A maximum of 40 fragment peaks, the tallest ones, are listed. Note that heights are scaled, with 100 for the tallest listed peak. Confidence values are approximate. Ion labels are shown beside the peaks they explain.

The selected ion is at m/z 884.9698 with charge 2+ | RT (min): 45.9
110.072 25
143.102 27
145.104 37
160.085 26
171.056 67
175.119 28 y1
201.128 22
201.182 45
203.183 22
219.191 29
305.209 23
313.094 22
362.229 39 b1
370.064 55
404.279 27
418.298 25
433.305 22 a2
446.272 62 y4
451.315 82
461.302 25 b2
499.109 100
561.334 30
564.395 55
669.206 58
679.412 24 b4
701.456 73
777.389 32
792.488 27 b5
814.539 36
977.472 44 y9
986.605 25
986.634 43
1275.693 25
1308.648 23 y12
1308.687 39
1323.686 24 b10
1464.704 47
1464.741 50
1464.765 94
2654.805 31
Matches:
#1 (+304.21)-GVFAIVEMGDISAR	probable
PTMs: an iTRAQ 8-plex tag on the N-terminus
Molecular formula: C71[13C]7H129N20[15N]O23S
Calculated mass: 1767.9496 Da
Precursor mass error: -13.9 ppm
Intensity explained: 20%
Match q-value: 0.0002
From protein: Speckle targeted PIP5K1A-regulated poly(A) polymerase (Tut1, Q8R3F9)
Protein positions: 92-105
Organism: Mus musculus
Residues the ladder does not order: F3-A4, V6-D10, I11-A13

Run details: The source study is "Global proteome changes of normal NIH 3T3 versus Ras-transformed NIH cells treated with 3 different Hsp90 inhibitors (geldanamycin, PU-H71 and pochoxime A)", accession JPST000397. Sample origin: Mus musculus. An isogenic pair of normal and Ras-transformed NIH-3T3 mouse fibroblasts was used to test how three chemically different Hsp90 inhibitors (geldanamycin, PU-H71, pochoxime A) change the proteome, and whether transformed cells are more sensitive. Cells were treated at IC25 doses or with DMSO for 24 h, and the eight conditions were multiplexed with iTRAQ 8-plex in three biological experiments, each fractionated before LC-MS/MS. Experimental condition: material: cultured fibroblast cells; time: 24 h treatment; medium: DMEM with 10% fetal bovine serum; mixed in run: normal NIH-3T3 and Ras-transformed NIH-3T3 cells treated with vehicle (DMSO), geldanamycin, PU-H71 or pochoxime A. Cleavage enzyme: trypsin. Acquisition was done on TripleTOF 5600.